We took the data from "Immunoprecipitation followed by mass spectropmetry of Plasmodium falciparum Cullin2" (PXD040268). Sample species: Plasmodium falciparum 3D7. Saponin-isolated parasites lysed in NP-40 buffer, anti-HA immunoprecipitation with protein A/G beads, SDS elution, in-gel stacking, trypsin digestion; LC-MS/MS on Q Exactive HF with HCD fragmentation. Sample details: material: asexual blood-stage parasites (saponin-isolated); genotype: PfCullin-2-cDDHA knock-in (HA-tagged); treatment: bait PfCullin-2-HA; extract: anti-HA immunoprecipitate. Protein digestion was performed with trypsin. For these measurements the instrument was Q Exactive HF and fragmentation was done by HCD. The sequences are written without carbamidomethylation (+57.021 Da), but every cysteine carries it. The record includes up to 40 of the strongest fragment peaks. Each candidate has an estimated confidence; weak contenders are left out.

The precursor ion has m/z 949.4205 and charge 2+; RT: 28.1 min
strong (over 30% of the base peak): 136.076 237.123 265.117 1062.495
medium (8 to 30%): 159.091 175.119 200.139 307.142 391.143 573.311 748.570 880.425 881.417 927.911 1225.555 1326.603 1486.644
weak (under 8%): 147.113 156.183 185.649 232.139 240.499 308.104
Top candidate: TYFCTYPYNDNNIGR (prob. 90%)
Modifications: only the fixed ones | Chemical formula: C84H116N22O27S | Mass error: +8.6 ppm | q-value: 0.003 | Protein match: CPSF (Cleavage and polyadenylation specific factor), subunit A, putative (PF3D7_0317700, O77380) | Residues: 907-921 | Protein's organism: Plasmodium falciparum
Fragment matches: 136.076 -> imm Y, 175.119 -> y1, 232.139 -> y2, 237.123 -> a2, 265.117 -> b2, 308.104 -> internal FC, 573.311 -> y5, 1062.495 -> y9, 1225.555 -> y10, 1326.603 -> y11, 1486.644 -> y12